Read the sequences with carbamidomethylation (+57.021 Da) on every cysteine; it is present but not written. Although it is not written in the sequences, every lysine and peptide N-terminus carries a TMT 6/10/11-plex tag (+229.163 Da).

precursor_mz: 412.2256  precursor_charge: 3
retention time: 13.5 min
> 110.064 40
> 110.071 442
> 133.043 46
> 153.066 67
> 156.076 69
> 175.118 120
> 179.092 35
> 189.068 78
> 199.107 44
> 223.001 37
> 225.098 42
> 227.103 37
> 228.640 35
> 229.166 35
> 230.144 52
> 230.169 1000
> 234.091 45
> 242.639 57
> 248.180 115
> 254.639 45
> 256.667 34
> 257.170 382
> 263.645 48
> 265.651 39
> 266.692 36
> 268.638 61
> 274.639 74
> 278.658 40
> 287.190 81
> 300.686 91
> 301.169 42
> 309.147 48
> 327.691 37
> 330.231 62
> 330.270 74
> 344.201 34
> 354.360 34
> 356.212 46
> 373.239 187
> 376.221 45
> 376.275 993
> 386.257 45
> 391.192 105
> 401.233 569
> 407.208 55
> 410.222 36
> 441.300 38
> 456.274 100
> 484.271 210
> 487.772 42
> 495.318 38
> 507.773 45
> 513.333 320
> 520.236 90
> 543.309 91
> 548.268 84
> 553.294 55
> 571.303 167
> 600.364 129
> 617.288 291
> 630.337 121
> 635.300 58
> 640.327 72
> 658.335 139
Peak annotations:
| m/z | ion |
|---|---|
| 110.07 | imm(H) |
| 225.10 | internal SH |
| 230.17 | cleaved tag |
| 257.17 | y2^2+ |
| 287.19 | b1 |
| 300.69 | y3^2+ |
| 344.20 | y4^2+ |
| 373.24 | a2 |
| 376.28 | y1 |
| 401.23 | b2 |
| 484.27 | b3-CH4SO |
| 513.33 | y2 |
| 548.27 | b3 |
| 571.30 | b4-CH4SO |
| 600.36 | y3 |
| 617.29 | b4-H2O |
| 635.30 | b4 |
| 658.34 | b5-CH4SO |
First choice: GNM(ox)SSHK
Match confidence: 99%
Lower-ranked matches: none close
Formula: C45[13C]8H89N13[15N]2O16S
Calculated monoisotopic mass: 1233.6542 Da
Precursor error: +0.7 ppm
Intensity explained: 67%
Bond coverage: 6 of 6
From protein: DNA topoisomerase 3-beta-1 (Top3b, Q9Z321)
Protein's organism: Mus musculus
Precursor neutral mass: 1233.655 Da
Residues whose order the peaks leave open: none

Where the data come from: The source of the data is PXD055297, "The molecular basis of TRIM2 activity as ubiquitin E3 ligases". The study covers Homo sapiens and Mus musculus. The proteins had been digested by trypsin. Spectra were acquired by HCD fragmentation.